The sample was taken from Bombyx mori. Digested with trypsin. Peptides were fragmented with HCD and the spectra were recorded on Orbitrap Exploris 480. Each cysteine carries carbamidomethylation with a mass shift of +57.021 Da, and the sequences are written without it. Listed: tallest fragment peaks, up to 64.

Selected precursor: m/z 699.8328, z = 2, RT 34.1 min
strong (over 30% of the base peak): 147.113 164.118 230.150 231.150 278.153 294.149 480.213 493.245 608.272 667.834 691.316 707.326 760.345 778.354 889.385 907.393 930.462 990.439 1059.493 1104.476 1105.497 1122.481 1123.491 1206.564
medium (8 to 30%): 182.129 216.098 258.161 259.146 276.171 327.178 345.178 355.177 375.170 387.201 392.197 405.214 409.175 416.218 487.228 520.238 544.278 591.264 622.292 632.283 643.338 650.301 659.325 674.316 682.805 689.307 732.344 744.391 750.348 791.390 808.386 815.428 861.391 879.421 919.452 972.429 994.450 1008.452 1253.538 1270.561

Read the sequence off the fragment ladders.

Given a precursor m/z of 699.8328 and a charge of 2+, the neutral mass equals 1397.651 Da.

y ions in order from the C-terminus, measured from water plus a proton (19.018):
y1 147.113: +128.095 = K
y2 294.149: +147.036 = M(+15.99)
y3 409.175: +115.026 = D
y4 480.213: +71.038 = A
y5 608.272: +128.059 = Q
y7 808.386: +200.114 = a gap (could be L/I + S, or T + V, in either order)
y8 879.421: +71.035 = A
y9 994.450: +115.029 = D
y10 1123.491: +129.041 = E
y11 1270.561: +147.070 = F
From the end of the y ladder to the whole peptide (MH+): 128.10 = K

Starting from a proton (1.007), the b series reads from the N-terminus:
b2 276.171: +275.164 = a gap (could be F + K, in either order)
b3 405.214: +129.043 = E
b4 520.238: +115.024 = D
b? 791.390: +271.152 = a gap, left open
b? 919.452: +128.062 = Q
b? 1105.497: +186.045 = a gap (could be A + D, or E + G, in either order)
Taking water and the last b ion from MH+ leaves 275.15 = a gap (could be F + K, in either order)

The steps fix KFEDA<gap 200.114>QADM[+15.9949]K, where a mass stands for residues that they leave open.

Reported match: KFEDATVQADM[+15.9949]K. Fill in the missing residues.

Gap 200.114 -> TV (200.116)
Total: 1397.650 Da calculated, 1397.651 Da from the precursor.

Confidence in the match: confident
Identified fragments: 147.113 = y1 | 230.150 = y2-CH4SO | 258.161 = b2-H2O | 259.146 = b2-NH3 | 276.171 = b2 | 294.149 = y2 | 345.178 = y3-CH4SO | 387.201 = b3-H2O | 405.214 = b3 | 409.175 = y3 | 480.213 = y4 | 487.228 = b9-NH3^2 | 520.238 = b4 | 608.272 = y5 | 643.338 = y6-CH4SO | 667.834 = p-CH4SO^2 | 674.316 = b6-H2O | 691.316 = p-NH3^2 | 744.391 = y7-CH4SO | 791.390 = b7 | 808.386 = y7 | 815.428 = y8-CH4SO | 879.421 = y8 | 919.452 = b8 | 994.450 = y9 | 1059.493 = y10-CH4SO | 1105.497 = b10 | 1123.491 = y10 | 1206.564 = y11-CH4SO | 1253.538 = y11-NH3 | 1270.561 = y11